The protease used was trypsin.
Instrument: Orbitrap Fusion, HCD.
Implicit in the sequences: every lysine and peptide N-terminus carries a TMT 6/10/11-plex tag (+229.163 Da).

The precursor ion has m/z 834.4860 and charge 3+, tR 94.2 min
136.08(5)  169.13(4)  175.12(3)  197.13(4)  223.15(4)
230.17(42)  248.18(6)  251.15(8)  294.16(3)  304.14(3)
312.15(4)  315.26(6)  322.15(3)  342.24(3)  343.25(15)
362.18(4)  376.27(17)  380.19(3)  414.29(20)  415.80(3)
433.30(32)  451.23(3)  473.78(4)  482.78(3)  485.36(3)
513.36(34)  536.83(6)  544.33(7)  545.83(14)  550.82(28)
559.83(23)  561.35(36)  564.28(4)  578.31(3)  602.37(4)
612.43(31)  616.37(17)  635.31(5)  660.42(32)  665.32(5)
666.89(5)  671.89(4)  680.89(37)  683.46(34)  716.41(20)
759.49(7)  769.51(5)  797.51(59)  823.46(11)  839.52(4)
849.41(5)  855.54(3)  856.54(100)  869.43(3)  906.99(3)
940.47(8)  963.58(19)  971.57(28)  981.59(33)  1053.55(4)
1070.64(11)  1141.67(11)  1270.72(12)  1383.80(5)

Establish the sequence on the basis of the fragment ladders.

Neutral precursor mass: 2500.436 Da, from m/z 834.4860 at charge 3+.

We read the y series from the C-terminus, starting from water plus a proton (19.018):
y1 376.27: +357.25 = K(+229.16)
y2 433.30: +57.03 = G
y3 561.35: +128.05 = Q
y4 660.42: +99.07 = V
y5 759.49: +99.07 = V
y6 856.54: +97.05 = P
y7 971.57: +115.03 = D
y8 1070.64: +99.07 = V
y9 1141.67: +71.03 = A
y10 1270.72: +129.05 = E
y11 1383.80: +113.08 = L/I
From the final y ion to the full peptide (MH+): 1117.64 = an unresolved gap

b series | from N-terminus | start H+ (1.007):
b1 343.25: +342.24 = L/I with the terminal +229.16
b2 414.29: +71.04 = A
b3 513.36: +99.07 = V
b4 612.43: +99.07 = V
b5 683.46: +71.03 = A
b6 797.51: +114.05 = N
b8 981.59: +184.08 = perhaps P + S (order unknown)

b 981.59 plus y 1383.80 differs from the neutral mass plus two protons by 137.06 = H

Result: LAVVAN<184.08>HLEAVDPVVQGK, incomplete where a mass is shown. L = Leu or Ile.

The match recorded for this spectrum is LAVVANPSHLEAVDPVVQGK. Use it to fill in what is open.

- PS: calculated 184.085, observed 184.08
Its calculated mass is 2500.442 Da, and the precursor gives 2500.436.

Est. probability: 99%
Labelled peaks: 169.13 PV-CO internal, 197.13 PV internal, 223.15 HL-CO internal, 230.17 tag ion, 251.15 HL internal, 304.14 PSH-H2O internal, 312.15 VDP internal, 315.26 a1, 322.15 PSH internal, 343.25 b1, 362.18 HLE-H2O internal, 376.27 y1, 380.19 HLE internal, 414.29 b2, 433.30 y2, 451.23 HLEA internal, 485.36 a3, 513.36 b3, 544.33 y3-NH3, 550.82 b9-H2O++, 559.83 b9++, 561.35 y3, 564.28 PSHLE internal, 612.43 b4, 616.37 b10++, 635.31 PSHLEA internal, 660.42 y4, 671.89 b11-H2O++, 680.89 b11++, 683.46 b5, 716.41 b12++, 759.49 y5, 769.51 a6, 797.51 b6, 823.46 b14++, 839.52 y6-NH3, 856.54 y6, 963.58 b8-H2O, 971.57 y7, 981.59 b8, 1070.64 y8, 1141.67 y9, 1270.72 y10, 1383.80 y11